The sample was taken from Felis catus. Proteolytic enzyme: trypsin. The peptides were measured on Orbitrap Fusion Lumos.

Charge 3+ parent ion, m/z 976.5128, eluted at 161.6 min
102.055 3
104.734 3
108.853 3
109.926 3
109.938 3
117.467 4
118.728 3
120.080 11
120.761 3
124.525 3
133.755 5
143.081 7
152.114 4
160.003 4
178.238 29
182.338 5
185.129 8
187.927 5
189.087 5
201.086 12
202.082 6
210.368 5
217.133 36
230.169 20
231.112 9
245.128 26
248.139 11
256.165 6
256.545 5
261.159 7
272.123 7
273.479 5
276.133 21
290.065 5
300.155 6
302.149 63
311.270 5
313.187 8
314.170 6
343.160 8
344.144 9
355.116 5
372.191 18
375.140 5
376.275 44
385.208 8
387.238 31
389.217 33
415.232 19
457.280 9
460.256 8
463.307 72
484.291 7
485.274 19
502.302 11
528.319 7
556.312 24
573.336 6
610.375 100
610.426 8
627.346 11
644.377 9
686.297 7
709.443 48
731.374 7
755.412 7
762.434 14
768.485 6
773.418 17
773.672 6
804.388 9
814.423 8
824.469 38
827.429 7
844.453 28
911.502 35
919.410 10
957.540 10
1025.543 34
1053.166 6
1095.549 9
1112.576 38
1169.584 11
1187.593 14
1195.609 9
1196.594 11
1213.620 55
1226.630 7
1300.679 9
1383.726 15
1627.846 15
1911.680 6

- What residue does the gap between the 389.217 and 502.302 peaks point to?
  It works out to 113.085, which fits leucine or isoleucine (L/I) (residue mass 113.084).

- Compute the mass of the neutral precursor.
  From (m/z − 1.00728) × 3 we get 2926.517 Da.

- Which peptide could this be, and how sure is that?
  QFLLAAEAIDDIPFGITSNSDVFSK[TMT6plex] (confident, 99%)

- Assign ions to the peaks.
  immonium E (102.055) | immonium F (120.080) | internal AA (143.081) | internal LA (185.129) | internal TS (189.087) | internal AE (201.086) | internal SN (202.082) | internal PF-CO (217.133) | whole tag (230.169) | internal PF (245.128) | a2 (248.139) | internal LAA (256.165) | internal FL (261.159) | internal AAE (272.123) | b2 (276.133) | internal AID (300.155) | internal PFG (302.149) | internal EAI (314.170) | internal AAEA (343.160) | internal IDD (344.144) | b3-NH3 (372.191) | y1 (376.275) | internal LAAE (385.208) | b3 (389.217) | internal IPFG (415.232) | y2 (463.307) | b4-H2O (484.291) | b4-NH3 (485.274) | b4 (502.302) | b5-NH3 (556.312) | b5 (573.336) | y3 (610.375) | b6-NH3 (627.346) | b6 (644.377) | y4 (709.443) | b7-H2O (755.412) | b7 (773.418) | y13^2+ (814.423) | y5 (824.469) | b8-NH3 (827.429) | b8 (844.453) | y6 (911.502) | b9 (957.540) | y7 (1025.543) | y8-NH3 (1095.549) | y8 (1112.576) | b11-H2O (1169.584) | b11 (1187.593) | y9-H2O (1195.609) | y9-NH3 (1196.594) | y9 (1213.620) | b12 (1300.679) | y11 (1383.726) | y13 (1627.846)